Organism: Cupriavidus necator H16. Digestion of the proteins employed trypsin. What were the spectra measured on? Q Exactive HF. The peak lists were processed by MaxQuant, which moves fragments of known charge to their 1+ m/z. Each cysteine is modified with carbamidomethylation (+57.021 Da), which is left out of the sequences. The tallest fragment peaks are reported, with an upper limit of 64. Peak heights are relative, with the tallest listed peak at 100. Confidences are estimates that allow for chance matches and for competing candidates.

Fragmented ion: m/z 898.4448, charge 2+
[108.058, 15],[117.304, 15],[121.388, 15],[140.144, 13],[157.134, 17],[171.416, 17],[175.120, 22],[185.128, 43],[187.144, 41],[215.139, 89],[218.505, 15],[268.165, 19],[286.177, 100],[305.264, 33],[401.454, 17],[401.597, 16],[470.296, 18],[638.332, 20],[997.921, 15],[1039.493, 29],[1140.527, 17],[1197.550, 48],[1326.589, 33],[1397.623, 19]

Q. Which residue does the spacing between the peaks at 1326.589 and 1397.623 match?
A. The step is 71.034; alanine (A) has residue mass 71.037 and matches it.

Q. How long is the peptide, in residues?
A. It has 19 residues.

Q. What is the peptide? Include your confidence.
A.
1) TLALAEGTGGATDASYAAR | 99%

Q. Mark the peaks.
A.
157.134 LA-CO internal
175.120 y1
185.128 LA internal
187.144 a2
215.139 b2
268.165 b3-H2O
286.177 b3
470.296 b5
638.332 y6
1039.493 y11
1140.527 y12
1197.550 y13
1326.589 y14
1397.623 y15

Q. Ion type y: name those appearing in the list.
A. y1, y6, y11, y12, y13, y14 and y15.

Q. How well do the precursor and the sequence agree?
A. Calc. m/z 898.4447, error +0.1 ppm.

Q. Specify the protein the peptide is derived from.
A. M20/M25/M40 family metallo-hydrolase (H16_B1105, Q0K278), residues 355 to 373.

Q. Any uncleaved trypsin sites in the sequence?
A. There are none.